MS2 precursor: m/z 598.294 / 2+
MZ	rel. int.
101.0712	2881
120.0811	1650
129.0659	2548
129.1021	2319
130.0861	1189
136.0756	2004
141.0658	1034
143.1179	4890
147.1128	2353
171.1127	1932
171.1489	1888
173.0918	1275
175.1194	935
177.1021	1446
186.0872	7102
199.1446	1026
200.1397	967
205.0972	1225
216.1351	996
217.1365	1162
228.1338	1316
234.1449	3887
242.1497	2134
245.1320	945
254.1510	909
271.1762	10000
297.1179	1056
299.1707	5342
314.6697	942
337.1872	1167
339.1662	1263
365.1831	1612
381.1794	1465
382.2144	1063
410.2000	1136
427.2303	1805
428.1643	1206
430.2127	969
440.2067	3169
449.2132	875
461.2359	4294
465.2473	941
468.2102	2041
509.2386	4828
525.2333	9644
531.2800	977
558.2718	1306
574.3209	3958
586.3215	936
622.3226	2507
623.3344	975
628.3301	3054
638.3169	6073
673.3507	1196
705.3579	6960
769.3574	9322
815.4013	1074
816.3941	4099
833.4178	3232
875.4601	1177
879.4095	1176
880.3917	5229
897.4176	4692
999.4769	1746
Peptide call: AGGLQMIGSM[Oxidation]SK [98%]
Modifications: oxidation on M10
Formula: C48H86N14O17S2
Calculated monoisotopic mass: 1194.5737 Da
Matched intensity: 73%
Order not shown by the fragments: A1-G2
Identified fragments: [(147.11, "y1"), (234.14, "y2"), (381.18, "y3"), (468.21, "y4"), (525.23, "y5"), (638.32, "y6"), (769.36, "y7"), (897.42, "y8"), (449.21, "y8^2+"), (129.07, "b2"), (186.09, "b3"), (299.17, "b4"), (427.23, "b5"), (558.27, "b6"), (815.40, "b9"), (129.10, "y1-H2O"), (130.09, "y1-NH3"), (216.14, "y2-H2O"), (461.24, "y5-CH4SO"), (574.32, "y6-CH4SO"), (705.36, "y7-CH4SO"), (833.42, "y8-CH4SO"), (879.41, "y8-H2O"), (880.39, "y8-NH3"), (440.21, "y8-H2O^2+"), (410.20, "b5-NH3"), (101.07, "a2"), (271.18, "a4"), (143.12, "internal-GL-CO"), (171.11, "internal-GL"), (217.14, "internal-MI-CO"), (228.13, "internal-GGL"), (242.15, "internal-LQ"), (245.13, "internal-MI"), (430.21, "internal-GLQM")]

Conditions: Sample origin: Homo sapiens. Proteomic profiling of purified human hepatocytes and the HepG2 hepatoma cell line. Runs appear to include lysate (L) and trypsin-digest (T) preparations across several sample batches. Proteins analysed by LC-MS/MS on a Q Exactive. Experimental condition: method: Q Exactive, LC-MS/MS. Dissociation method: HCD.